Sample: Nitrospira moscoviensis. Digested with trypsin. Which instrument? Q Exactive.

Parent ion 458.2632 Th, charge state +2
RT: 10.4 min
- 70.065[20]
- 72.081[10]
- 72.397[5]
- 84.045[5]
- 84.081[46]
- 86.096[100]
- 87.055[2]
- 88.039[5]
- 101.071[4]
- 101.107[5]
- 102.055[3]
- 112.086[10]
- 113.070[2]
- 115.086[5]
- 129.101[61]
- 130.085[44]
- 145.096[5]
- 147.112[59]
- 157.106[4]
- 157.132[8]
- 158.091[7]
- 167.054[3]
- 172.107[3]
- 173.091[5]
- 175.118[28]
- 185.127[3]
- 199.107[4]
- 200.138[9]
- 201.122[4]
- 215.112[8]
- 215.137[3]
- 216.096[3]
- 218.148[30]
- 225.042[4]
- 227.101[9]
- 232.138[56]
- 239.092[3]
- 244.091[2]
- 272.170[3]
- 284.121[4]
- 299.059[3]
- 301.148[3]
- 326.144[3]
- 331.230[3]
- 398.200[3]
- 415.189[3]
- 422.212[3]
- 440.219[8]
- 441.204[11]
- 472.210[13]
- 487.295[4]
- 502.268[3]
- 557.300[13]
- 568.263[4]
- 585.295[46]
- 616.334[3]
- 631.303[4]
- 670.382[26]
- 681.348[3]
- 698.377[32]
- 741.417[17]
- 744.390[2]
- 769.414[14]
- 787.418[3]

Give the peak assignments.
147.112 [y1] | 218.148 [y2] | 331.230 [y3] | 415.189 [b3] | 472.210 [b4] | 585.295 [b5] | 698.377 [b6] | 769.414 [b7] | 129.101 [y1-H2O] | 130.085 [y1-NH3] | 200.138 [y2-H2O] | 201.122 [y2-NH3] | 568.263 [b5-NH3] | 681.348 [b6-NH3] | 557.300 [a5] | 670.382 [a6] | 741.417 [a7] | 157.132 [internal LA-CO] | 185.127 [internal LA] | 84.045 [E-H2O immonium] | 84.081 [K-NH3 immonium] | 86.096 [L/I immonium] | 101.107 [K immonium] | 102.055 [E immonium] | 112.086 [R-NH3 immonium]

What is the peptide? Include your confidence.
- REEGLLAK 99%